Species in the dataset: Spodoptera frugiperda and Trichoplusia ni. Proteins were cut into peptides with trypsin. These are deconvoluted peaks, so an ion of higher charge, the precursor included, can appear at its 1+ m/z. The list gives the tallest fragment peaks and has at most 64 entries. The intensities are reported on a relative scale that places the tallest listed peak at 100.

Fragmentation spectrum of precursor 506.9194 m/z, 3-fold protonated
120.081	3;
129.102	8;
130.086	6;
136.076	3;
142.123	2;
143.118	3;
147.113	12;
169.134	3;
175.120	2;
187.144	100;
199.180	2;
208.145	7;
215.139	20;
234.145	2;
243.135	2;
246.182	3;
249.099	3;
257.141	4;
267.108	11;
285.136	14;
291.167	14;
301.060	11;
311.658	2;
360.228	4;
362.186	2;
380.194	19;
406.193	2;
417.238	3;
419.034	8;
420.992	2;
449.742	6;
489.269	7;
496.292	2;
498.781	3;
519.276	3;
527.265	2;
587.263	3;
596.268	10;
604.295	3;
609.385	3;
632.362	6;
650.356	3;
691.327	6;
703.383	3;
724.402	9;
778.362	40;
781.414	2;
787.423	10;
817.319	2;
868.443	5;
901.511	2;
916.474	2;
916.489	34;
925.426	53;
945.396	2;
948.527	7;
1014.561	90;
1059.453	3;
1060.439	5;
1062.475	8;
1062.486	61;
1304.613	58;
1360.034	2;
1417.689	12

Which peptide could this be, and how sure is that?
* TLLEHFSSDENVK 99%

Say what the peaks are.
{"imm. F": 120.081, "y1-H2O": 129.102, "y1-NH3": 130.086, "y1": 147.113, "a2": 187.144, "b2": 215.139, "int. LE": 243.135, "y2": 246.182, "int. EH-H2O": 249.099, "int. HF-CO": 257.141, "int. EH": 267.108, "int. HF": 285.136, "y3": 360.228, "int. LEH-H2O": 362.186, "int. LEH": 380.194, "y4": 489.269, "int. LEHF": 527.265, "y5-NH3": 587.263, "y10^2": 596.268, "y5": 604.295, "y6": 691.327, "y7": 778.362, "y8": 925.426, "y9": 1062.486, "y11": 1304.613, "y12": 1417.689}

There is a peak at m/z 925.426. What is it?
That's y8 at m/z 925.426, in other words the last 8 residues (FSSDENVK), charge 1+.

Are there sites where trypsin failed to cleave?
It has none.

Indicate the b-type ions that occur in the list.
b2.

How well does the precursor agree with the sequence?
The calculated m/z comes out at 506.9193, for an error of +0.1 ppm.